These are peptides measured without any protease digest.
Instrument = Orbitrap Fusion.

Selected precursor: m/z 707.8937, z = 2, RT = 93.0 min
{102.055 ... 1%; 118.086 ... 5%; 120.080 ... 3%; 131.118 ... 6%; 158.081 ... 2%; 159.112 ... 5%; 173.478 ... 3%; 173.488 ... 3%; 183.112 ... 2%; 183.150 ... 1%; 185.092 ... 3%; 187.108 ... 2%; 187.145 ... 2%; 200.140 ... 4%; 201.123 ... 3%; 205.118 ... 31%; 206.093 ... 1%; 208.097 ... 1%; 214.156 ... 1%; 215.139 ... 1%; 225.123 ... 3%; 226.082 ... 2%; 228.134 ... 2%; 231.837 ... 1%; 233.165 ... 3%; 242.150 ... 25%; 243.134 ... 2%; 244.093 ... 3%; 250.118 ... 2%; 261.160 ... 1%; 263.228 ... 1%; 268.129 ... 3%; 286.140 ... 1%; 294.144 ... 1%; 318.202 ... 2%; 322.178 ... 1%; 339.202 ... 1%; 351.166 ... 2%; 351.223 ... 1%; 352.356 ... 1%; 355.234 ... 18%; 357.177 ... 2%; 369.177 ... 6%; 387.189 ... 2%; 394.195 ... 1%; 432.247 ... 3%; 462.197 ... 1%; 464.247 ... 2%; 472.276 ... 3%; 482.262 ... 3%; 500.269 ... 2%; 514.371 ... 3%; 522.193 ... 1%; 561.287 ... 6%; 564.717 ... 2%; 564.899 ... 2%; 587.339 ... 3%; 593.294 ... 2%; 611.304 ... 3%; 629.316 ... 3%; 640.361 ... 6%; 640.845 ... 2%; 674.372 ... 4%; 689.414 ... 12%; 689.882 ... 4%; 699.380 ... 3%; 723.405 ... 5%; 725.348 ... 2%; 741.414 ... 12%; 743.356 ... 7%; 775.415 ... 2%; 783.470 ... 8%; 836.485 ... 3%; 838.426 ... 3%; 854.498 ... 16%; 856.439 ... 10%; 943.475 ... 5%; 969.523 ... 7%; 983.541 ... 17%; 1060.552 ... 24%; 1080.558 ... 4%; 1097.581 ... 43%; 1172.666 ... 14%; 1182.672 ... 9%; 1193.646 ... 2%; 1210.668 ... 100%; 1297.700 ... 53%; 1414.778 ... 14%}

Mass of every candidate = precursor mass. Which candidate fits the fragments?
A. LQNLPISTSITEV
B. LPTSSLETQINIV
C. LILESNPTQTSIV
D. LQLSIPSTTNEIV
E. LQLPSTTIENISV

Final answer: E, LQLPSTTIENISV. Matched ions (b and y): 3 for A, 2 for B, 4 for C, 5 for D and 17 for E.

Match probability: 99%
Peak annotations:
- y1 +V, 118.086
- y2 +S, 205.118
- y3 +I, 318.202
- y4 +N, 432.247
- y5 +E, 561.287
- y6 +I, 674.372
- y7 +T, 775.415
- y10 +PST, 1060.552
- b2 +LQ, 242.150
- b3 +L, 355.234
- b6 +PST, 640.361
- b7 +T, 741.414
- b8 +I, 854.498
- b9 +E, 983.541
- b10 +N, 1097.581
- b11 +I, 1210.668
- b12 +S, 1297.700
- y2-H2O, 187.108
- b2-NH3, 225.123
- b7-H2O, 723.405
- b8-H2O, 836.485
- b10-NH3, 1080.558
- b11-NH3, 1193.646
- a2, 214.156
- a11, 1182.672
- p-NH3(2+), 699.380
- p, 1414.778
- internal IS-H2O, 183.112
- internal PS, 185.092
- internal TI-CO, 187.145
- internal NI-CO, 200.140
- internal IS, 201.123
- internal TI, 215.139
- internal EN-H2O, 226.082
- internal NI, 228.134
- internal IE, 243.134
- internal EN, 244.093
- internal PST-H2O, 268.129
- internal PST, 286.140
- internal QLP, 339.202
- internal IEN, 357.177
- internal PSTT, 387.189
- internal PSTTI, 500.269
- internal PSTTIE, 629.316
- imm(E), 102.055